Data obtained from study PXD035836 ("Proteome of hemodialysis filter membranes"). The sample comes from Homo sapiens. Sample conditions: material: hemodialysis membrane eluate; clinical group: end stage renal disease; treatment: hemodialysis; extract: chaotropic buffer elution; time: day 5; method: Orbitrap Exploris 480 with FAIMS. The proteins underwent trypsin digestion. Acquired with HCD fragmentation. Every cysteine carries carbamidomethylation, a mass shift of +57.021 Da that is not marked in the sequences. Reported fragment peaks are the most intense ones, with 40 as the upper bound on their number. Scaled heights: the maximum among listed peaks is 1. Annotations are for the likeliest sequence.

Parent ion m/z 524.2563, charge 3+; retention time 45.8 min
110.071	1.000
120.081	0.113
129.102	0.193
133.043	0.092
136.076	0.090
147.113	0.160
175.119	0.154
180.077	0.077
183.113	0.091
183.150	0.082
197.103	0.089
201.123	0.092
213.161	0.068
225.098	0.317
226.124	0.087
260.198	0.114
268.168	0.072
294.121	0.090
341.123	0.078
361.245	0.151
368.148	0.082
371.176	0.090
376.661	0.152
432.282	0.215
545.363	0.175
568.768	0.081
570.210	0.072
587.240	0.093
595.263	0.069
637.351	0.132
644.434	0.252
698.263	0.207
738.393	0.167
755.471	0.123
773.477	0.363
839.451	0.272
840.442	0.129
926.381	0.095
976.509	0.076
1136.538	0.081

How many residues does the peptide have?
13 residues.

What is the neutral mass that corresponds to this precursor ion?
Neutral mass: 1569.747 Da; formula: (m/z − 1.00728) × 3.

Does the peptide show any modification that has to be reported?
No, none to report.

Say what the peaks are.
175.119 (y1+ +R); 637.351 (y5+); 738.393 (y6+ +T); 839.451 (y7+ +T); 976.509 (y8+ +H); 1136.538 (y9+ +C); 568.768 (y9++); 225.098 (b2+ +HS); 595.263 (b5+ +PIC); 197.103 (a2+); 371.176 (internal-PIC); 110.071 (Imm-H); 120.081 (Imm-F); 133.043 (Imm-C(cam))

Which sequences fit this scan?
  HSPICHTTMAFLR (confidence 90%)
Probable second peptide in the scan: GTHCNQVEVIATLK, charge 3, m/z 523.94; its peaks: 147.113 (y1+); 260.198 (y2+); 361.245 (y3+); 432.282 (y4+); 545.363 (y5+); 570.210 (b5+); 644.434 (y6+); 773.477 (y7+); 926.381 (b8+)